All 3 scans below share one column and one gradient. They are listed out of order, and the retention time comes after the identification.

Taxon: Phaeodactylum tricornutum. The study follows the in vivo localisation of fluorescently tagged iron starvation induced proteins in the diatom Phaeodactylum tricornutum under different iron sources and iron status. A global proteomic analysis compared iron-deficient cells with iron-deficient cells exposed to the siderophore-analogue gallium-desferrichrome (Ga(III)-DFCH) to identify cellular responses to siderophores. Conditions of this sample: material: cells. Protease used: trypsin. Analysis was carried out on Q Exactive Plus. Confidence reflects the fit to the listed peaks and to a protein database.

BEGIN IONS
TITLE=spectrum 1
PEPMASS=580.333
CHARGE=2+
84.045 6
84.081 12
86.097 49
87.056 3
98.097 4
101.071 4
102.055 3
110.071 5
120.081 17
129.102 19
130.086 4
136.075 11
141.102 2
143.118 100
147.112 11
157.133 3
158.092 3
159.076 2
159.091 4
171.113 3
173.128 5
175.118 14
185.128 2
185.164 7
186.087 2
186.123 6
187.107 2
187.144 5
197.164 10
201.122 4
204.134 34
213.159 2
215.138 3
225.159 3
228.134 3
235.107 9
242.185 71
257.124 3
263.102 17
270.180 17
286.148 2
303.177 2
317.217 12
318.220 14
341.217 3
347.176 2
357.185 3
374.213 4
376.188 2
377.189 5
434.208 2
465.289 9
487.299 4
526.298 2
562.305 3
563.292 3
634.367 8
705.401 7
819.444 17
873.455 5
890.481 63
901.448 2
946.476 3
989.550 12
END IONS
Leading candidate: [Carbamidomethyl]-LVANAFLAQR (fairly high, 85%)
Fragment ions:
- Imm-Q-NH3, 84.045
- Imm-L/I, 86.097
- Imm-N, 87.056
- Imm-Q, 101.071
- Imm-F, 120.081
- a(1), 143.118
- LA-CO internal, 157.133
- y(1)-NH3, 158.092
- b(1), 171.113
- y(1), 175.118
- LA internal, 185.128
- AN internal, 186.087
- a(2), 242.185
- ANA internal, 257.124
- b(2), 270.180
- y(2)-NH3, 286.148
- y(2), 303.177
- b(3), 341.217
- y(3)-NH3, 357.185
- y(3), 374.213
- y(4), 487.299
- b(5), 526.298
- y(5), 634.367
- y(6), 705.401
- y(7), 819.444
- y(8)-NH3, 873.455
- y(8), 890.481
- y(9), 989.550
Eluted at 45.4 min

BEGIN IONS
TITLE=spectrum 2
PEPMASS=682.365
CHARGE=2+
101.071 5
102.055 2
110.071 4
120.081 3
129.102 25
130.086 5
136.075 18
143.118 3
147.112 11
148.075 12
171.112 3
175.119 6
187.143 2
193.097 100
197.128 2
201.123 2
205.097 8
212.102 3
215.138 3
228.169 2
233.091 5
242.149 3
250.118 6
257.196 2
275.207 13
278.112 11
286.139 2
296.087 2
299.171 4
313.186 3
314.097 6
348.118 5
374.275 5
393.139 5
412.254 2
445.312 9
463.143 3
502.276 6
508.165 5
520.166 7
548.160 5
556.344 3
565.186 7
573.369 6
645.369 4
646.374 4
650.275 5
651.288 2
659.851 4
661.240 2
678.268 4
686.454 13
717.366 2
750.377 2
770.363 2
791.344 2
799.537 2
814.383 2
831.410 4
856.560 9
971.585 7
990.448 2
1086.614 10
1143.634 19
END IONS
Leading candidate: [Carbamidomethyl]-YGDDGILQAVKK (fairly high, 85%)
Fragment ions:
- Imm-Q, 101.071
- y(1)-H2O, 129.102
- y(1)-NH3, 130.086
- Imm-Y, 136.075
- GI-CO internal, 143.118
- y(1), 147.112
- GI internal, 171.112
- a(1), 193.097
- VK internal, 228.169
- LQ internal, 242.149
- a(2), 250.118
- y(2)-H2O, 257.196
- y(2), 275.207
- b(2), 278.112
- DGI internal, 286.139
- QAV internal, 299.171
- LQA internal, 313.186
- y(3), 374.275
- b(3), 393.139
- GILQ internal, 412.254
- y(4), 445.312
- b(4), 508.165
- y(5)-NH3, 556.344
- b(5), 565.186
- y(5), 573.369
- a(6), 650.275
- b(6), 678.268
- y(6), 686.454
- y(7), 799.537
- y(8), 856.560
- y(9), 971.585
- b(9), 990.448
- y(10), 1086.614
- y(11), 1143.634
Eluted at 34.5 min

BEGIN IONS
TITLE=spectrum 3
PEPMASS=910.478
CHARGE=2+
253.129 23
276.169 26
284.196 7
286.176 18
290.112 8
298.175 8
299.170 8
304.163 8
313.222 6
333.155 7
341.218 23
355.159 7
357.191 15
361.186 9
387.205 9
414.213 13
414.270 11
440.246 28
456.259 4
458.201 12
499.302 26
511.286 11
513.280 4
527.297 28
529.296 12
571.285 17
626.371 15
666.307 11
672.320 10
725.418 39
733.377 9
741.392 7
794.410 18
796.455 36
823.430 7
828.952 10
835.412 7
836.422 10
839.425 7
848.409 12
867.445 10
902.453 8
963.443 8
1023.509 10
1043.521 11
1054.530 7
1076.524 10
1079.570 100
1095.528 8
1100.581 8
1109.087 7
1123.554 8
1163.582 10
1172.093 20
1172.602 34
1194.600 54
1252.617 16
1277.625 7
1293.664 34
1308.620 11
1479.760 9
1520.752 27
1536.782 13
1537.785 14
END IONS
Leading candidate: AVIGWVDPADAPVDKPGL (fairly high, 90%)
Fragment ions:
- b(3), 284.196
- y(3), 286.176
- a(4), 313.222
- b(4), 341.218
- PADA internal, 355.159
- IGW internal, 357.191
- y(4), 414.270
- PVDK internal, 440.246
- VIGW internal, 456.259
- GWVD internal, 458.201
- a(5), 499.302
- y(5)-H2O, 511.286
- b(5), 527.297
- y(5), 529.296
- b(6), 626.371
- y(7), 725.418
- b(7), 741.392
- y(8), 796.455
- b(17)-NH3++, 836.422
- y(11), 1079.570
- y(12), 1194.600
- y(13), 1293.664
Eluted at 64.6 min